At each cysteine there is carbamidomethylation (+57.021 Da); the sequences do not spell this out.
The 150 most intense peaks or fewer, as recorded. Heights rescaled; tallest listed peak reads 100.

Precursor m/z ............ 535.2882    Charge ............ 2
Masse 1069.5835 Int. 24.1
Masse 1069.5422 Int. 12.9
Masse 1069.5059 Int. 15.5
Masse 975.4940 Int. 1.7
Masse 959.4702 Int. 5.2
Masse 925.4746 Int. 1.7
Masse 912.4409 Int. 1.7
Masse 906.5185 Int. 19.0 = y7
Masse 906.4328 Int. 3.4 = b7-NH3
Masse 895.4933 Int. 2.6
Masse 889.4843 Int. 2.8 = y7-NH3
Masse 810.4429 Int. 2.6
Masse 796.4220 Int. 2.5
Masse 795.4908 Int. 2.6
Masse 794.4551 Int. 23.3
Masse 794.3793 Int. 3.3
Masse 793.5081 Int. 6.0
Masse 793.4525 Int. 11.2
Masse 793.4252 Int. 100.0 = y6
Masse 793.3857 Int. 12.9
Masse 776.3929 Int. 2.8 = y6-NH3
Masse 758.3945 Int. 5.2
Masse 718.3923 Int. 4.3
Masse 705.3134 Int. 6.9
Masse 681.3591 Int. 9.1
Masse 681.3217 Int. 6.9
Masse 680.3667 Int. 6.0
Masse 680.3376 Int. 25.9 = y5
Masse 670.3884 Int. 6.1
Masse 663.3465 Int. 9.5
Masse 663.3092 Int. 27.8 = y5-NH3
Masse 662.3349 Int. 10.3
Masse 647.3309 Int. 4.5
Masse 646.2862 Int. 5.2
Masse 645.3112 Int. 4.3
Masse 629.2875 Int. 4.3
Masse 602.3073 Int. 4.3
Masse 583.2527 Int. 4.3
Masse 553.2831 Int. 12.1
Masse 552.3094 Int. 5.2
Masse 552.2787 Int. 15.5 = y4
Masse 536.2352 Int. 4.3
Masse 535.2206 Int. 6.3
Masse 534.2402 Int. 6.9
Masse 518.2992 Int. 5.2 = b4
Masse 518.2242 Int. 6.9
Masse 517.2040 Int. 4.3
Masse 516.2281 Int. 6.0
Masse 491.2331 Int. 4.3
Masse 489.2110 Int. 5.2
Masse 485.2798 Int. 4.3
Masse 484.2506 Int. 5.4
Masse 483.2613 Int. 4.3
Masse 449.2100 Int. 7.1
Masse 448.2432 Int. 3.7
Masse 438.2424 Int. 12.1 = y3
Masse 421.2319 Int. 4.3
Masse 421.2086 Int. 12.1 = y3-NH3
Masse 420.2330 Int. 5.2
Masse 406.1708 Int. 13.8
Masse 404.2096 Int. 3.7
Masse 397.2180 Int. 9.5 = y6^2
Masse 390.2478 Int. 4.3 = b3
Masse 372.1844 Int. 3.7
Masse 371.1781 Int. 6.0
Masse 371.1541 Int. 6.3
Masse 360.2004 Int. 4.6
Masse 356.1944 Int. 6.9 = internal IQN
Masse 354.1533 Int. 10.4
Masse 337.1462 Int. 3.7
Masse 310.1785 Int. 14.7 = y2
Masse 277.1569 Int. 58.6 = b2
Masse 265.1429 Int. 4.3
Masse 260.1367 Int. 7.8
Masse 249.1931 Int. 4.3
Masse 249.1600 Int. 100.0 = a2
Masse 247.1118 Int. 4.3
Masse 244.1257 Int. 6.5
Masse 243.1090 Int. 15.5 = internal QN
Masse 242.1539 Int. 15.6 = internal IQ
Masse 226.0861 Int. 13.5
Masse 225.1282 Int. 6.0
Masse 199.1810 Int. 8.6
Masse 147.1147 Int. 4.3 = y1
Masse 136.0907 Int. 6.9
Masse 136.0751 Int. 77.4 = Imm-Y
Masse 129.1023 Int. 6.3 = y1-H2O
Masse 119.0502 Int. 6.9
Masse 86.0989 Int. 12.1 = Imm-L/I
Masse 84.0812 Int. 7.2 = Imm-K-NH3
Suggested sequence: YLIQNQYK, 99%
Modified residues: none | Theoretical neutral mass: 1068.5604 Da | Mass error: +1.4 ppm | Matched intensity: 56% | Measured neutral mass: 1068.562 Da | Order not fixed by the main ion series: none

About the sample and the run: Biological source: Schistosoma haematobium. The protease used was trypsin. MS instrument: TripleTOF 5600.